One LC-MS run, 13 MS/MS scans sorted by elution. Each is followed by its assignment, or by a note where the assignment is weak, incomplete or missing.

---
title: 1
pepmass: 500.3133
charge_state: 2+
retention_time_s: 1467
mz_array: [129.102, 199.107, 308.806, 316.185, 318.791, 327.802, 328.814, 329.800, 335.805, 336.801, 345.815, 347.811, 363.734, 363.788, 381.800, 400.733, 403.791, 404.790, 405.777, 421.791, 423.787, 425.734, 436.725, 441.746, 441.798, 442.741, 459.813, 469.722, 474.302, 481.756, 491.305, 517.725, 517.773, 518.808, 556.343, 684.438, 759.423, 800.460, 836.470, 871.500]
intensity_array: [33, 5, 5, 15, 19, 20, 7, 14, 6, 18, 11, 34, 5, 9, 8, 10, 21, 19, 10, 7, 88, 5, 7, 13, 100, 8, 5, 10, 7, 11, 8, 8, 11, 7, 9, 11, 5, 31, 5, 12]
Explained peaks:
ion	m/z
y3+	316.185
parent-H2O++	491.305
b6+	684.438
Best match: KTINKVPTV (0.60)

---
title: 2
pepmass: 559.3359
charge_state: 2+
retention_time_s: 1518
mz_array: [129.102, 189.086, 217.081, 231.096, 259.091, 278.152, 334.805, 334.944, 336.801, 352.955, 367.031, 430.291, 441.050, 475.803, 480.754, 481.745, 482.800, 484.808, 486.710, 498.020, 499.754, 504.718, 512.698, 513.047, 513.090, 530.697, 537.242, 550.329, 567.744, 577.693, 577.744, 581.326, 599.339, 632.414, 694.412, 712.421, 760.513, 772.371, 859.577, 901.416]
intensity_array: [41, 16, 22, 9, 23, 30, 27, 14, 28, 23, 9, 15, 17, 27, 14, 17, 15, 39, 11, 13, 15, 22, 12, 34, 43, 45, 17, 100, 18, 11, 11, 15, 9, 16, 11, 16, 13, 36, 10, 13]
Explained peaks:
ion	m/z
a2+	231.096
b2+	259.091
y2+	278.152
y7++	430.291
b8-H2O++	475.803
b8++	484.808
parent-H2O++	550.329
b5-H2O+	581.326
b5+	599.339
y5+	632.414
b6-H2O+	694.412
b6+	712.421
y6+	760.513
y7+	859.577
Best match: EEVKLIKKM (0.99)
Elemental formula: C50H92N12O14S
Monoisotopic mass: 1116.6577 Da
Matched intensity: 38%

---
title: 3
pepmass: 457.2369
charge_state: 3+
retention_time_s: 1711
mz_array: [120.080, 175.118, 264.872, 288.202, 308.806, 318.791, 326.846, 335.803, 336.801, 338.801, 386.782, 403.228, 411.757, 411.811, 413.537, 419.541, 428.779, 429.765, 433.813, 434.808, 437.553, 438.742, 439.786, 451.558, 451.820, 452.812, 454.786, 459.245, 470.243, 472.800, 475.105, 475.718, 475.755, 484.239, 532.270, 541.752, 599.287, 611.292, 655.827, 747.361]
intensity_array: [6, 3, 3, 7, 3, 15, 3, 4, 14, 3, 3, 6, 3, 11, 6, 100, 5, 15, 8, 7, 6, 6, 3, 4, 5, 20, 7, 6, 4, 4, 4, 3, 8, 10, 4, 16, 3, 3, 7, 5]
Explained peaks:
ion	m/z
immonium F	120.080
y2+	288.202
y3+	403.228
parent-NH3+++	451.558
b3-NH3+	459.245
b8++	484.239
y4+	532.270
b9++	541.752
b10-NH3++	611.292
y7+	747.361
Best match: RRYFGGTEDRL (0.90)
Elemental formula: C59H92N20O18
Monoisotopic mass: 1368.6898 Da
Matched intensity: 19%

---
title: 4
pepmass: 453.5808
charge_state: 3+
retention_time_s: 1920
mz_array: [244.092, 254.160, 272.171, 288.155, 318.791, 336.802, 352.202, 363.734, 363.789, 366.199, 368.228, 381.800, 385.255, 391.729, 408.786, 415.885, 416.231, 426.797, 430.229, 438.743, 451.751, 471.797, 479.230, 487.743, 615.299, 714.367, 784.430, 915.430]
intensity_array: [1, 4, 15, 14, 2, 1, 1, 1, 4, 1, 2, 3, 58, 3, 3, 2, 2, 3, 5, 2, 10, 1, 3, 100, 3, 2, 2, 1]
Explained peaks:
ion	m/z
internal QD	244.092
internal PR	254.160
b4++	288.155
b6++	366.199
y3-NH3+	368.228
y3+	385.255
b7++	430.229
b8-NH3++	479.230
b8++	487.743
b5-NH3+	615.299
b6-NH3+	714.367
y7+	784.430
Best match: RRFDGVQDPRI (0.90)
Elemental formula: C58H95N21O17
Monoisotopic mass: 1357.7215 Da
Matched intensity: 78%

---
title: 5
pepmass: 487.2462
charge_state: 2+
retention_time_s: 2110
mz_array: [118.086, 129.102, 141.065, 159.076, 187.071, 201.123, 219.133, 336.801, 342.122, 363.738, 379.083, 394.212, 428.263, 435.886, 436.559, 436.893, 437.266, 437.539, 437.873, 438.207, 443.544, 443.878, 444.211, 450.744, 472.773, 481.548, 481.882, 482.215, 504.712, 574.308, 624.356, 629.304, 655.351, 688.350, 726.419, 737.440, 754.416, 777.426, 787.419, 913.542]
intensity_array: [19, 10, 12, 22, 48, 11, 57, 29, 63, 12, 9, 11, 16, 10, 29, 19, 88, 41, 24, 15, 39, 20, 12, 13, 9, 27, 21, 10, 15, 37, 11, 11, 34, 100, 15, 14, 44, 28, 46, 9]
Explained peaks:
ion	m/z
a2+	159.076
b2+	187.071
y7++	394.212
y5+	574.308
y6+	688.350
y7+	787.419
Best match: GEVNGRVGW (0.90)
Elemental formula: C42H64N14O13
Monoisotopic mass: 972.4777 Da
Matched intensity: 25%

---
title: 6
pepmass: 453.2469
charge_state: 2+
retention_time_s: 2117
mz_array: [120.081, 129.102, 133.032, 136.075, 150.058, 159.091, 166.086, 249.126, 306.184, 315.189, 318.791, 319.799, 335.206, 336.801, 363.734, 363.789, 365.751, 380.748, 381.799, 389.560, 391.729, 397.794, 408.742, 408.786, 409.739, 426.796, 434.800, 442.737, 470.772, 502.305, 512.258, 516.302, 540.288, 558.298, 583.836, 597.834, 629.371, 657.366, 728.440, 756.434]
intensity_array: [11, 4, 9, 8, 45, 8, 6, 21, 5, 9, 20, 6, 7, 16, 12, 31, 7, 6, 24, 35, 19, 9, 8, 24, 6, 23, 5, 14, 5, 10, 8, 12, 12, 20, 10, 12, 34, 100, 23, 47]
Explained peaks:
ion	m/z
y1+	150.058
y2+	249.126
b6-H2O+	540.288
b6+	558.298
a7+	629.371
b7+	657.366
a8+	728.440
b8+	756.434
Best match: GRTGVSVVM (0.90)
Elemental formula: C37H68N12O12S
Monoisotopic mass: 904.4800 Da
Matched intensity: 44%

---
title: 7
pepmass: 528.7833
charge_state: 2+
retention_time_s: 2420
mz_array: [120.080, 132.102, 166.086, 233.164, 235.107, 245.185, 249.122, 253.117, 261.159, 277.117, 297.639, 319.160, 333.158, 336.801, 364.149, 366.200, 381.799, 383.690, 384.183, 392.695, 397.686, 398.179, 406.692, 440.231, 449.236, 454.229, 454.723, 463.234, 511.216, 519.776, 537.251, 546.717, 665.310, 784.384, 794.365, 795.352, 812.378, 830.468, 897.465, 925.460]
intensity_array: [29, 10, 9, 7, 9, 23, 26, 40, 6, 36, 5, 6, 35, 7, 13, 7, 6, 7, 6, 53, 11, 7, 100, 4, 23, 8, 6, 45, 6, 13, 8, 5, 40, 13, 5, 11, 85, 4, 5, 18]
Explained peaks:
ion	m/z
immonium F	120.080
y1+	132.102
internal FL-CO	233.164
y2+	245.185
internal FL	261.159
b5++	297.639
b6++	333.158
b7-H2O++	397.686
b7-NH3++	398.179
b7++	406.692
b8-H2O++	454.229
b8-NH3++	454.723
b8++	463.234
parent-H2O++	519.776
b4+	537.251
b6+	665.310
a7+	784.384
b7-H2O+	794.365
b7-NH3+	795.352
b7+	812.378
a8+	897.465
b8+	925.460
Best match: QRHDGAFLI (0.98)
Elemental formula: C47H73N15O13
Monoisotopic mass: 1055.5512 Da
Matched intensity: 65%

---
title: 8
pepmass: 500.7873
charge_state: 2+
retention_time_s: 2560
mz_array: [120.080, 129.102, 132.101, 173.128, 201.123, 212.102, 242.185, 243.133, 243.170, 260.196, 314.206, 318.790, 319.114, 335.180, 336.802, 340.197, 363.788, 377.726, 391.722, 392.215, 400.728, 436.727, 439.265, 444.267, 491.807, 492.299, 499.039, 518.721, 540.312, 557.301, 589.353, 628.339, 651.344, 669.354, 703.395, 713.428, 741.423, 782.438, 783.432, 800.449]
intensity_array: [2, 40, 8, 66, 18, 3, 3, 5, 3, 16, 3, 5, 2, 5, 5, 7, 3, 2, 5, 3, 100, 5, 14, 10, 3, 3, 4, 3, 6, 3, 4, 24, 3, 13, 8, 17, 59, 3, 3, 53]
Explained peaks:
ion	m/z
y1+	132.101
a2+	173.128
b2+	201.123
internal PN	212.102
y2-H2O+	243.133
internal PNK	340.197
y7-H2O++	391.722
y7-NH3++	392.215
y7++	400.728
internal PNKV	439.265
b5+	540.312
y5+	589.353
internal PNKVTE	669.354
y6+	703.395
y7-H2O+	782.438
y7+	800.449
Best match: SLPNKVTEL (0.95)
Elemental formula: C44H77N11O15
Monoisotopic mass: 999.5601 Da
Matched intensity: 58%

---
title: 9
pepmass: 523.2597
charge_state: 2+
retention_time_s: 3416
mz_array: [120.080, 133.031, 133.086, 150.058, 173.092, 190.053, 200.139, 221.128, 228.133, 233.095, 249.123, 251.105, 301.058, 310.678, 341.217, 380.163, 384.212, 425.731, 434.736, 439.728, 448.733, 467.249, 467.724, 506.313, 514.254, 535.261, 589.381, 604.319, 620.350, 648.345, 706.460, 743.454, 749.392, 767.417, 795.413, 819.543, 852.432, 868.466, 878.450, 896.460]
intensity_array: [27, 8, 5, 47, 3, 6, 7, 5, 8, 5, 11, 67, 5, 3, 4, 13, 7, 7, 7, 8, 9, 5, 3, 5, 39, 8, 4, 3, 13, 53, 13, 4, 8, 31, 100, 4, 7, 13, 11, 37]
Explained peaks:
ion	m/z
immonium F	120.080
y1+	150.058
internal FT-CO	221.128
y2-H2O+	233.095
internal FT	249.123
y2+	251.105
y3-H2O+	380.163
b8-H2O++	439.728
b8++	448.733
parent-H2O++	514.254
b5+	535.261
a6+	620.350
b6+	648.345
a7+	767.417
b7+	795.413
a8+	868.466
b8-H2O+	878.450
b8+	896.460
Best match: GRYGTLFTM (0.99)
Elemental formula: C47H72N12O13S
Monoisotopic mass: 1044.5063 Da
Matched intensity: 80%

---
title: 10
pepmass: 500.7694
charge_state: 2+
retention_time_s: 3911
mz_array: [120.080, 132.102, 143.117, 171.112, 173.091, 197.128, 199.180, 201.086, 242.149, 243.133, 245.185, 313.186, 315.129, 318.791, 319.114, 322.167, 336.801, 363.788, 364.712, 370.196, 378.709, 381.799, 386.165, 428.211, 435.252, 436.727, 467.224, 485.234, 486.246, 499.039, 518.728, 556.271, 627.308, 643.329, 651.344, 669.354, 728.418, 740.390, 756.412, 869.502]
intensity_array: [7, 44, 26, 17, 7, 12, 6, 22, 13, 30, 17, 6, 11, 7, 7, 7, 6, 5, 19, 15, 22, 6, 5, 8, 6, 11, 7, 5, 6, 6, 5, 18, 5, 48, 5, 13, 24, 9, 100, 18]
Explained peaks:
ion	m/z
y1+	132.102
a2+	143.117
b2+	171.112
b3+	242.149
y2-H2O+	243.133
b4+	313.186
internal AAGD	315.129
b6-H2O+	467.224
b6+	485.234
b7+	556.271
b8-H2O+	651.344
b8+	669.354
b9+	740.390
Best match: GLAAGDAIAEI (0.99)
Elemental formula: C43H73N11O16
Monoisotopic mass: 999.5237 Da
Matched intensity: 33%

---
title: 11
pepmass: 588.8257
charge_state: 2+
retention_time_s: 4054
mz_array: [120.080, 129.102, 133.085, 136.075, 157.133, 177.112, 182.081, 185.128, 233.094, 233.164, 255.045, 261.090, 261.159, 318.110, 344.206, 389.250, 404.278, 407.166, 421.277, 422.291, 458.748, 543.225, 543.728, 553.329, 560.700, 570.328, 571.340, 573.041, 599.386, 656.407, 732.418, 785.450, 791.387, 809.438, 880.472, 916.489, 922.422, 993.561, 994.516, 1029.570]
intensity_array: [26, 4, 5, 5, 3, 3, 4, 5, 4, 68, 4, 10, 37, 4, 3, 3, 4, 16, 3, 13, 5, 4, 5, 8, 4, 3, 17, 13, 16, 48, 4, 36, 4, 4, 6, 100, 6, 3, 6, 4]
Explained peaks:
ion	m/z
immonium F	120.080
internal ME-CO	233.094
a2+	233.164
internal ME	261.090
b2+	261.159
internal MEG	318.110
y3+	389.250
y8++	458.748
y5+	599.386
y6+	656.407
y7+	785.450
y8+	916.489
y9+	1029.570
Best match: FIMEGPLTRI (0.99)
Elemental formula: C54H89N13O14S
Monoisotopic mass: 1175.6373 Da
Matched intensity: 70%

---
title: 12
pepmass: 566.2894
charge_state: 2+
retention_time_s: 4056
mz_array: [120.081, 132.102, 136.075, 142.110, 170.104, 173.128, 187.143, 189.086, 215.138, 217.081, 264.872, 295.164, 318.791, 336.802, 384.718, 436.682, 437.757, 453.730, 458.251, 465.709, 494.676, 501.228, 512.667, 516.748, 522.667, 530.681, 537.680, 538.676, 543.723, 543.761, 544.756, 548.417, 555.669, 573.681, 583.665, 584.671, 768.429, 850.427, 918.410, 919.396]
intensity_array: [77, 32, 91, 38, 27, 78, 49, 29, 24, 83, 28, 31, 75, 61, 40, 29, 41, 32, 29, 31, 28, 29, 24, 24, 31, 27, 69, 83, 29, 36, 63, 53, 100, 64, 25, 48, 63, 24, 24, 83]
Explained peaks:
ion	m/z
immonium F	120.081
immonium Y	136.075
a2+	189.086
b2+	217.081
y6++	384.718
y7++	458.251
y6+	768.429
Best match: SEFPTLKYF (0.90)
Elemental formula: C56H78N10O15
Monoisotopic mass: 1130.5648 Da
Matched intensity: 22%

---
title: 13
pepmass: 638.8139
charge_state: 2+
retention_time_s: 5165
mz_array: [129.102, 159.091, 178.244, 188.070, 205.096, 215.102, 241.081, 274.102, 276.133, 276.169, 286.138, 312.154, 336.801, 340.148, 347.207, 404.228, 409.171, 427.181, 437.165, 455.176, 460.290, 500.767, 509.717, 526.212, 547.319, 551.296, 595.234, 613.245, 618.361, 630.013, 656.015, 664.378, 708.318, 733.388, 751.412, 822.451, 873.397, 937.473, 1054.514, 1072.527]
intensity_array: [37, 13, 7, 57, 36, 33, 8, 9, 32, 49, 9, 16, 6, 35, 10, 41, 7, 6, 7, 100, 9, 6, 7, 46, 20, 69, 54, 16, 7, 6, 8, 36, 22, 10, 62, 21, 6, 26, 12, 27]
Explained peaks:
ion	m/z
immonium W	159.091
y1+	205.096
internal VD	215.102
b2+	241.081
internal DAS	274.102
y2+	276.133
internal FK	276.169
internal VDA	286.138
a3+	312.154
b3+	340.148
internal FKA	347.207
y3+	404.228
a4+	427.181
b4-H2O+	437.165
b4+	455.176
internal IFKA	460.290
b5+	526.212
y4+	551.296
b6-H2O+	595.234
b6+	613.245
y5+	664.378
b7-H2O+	708.318
y6+	751.412
y7+	822.451
b8+	873.397
y8+	937.473
b10-H2O+	1054.514
b10+	1072.527
Best match: [Gln->pyro-Glu]-QEVDASIFKAW (0.99)
Elemental formula: C60H85N13O18
Monoisotopic mass: 1275.6136 Da
Matched intensity: 82%

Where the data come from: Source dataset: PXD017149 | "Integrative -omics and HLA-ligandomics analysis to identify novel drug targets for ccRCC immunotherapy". The sample material stems from Homo sapiens. HLA ligandomics of clear cell renal cell carcinoma tumors, paired non-tumor kidney tissue and benign tissues was used to find tumor-exclusive HLA-presented peptides. These were intersected with ccRCC-enriched pathway genes from transcriptomics to propose immunotherapy targets. Undigested sample; no protease applied. Fragment spectra were generated by HCD and measured on LTQ Orbitrap.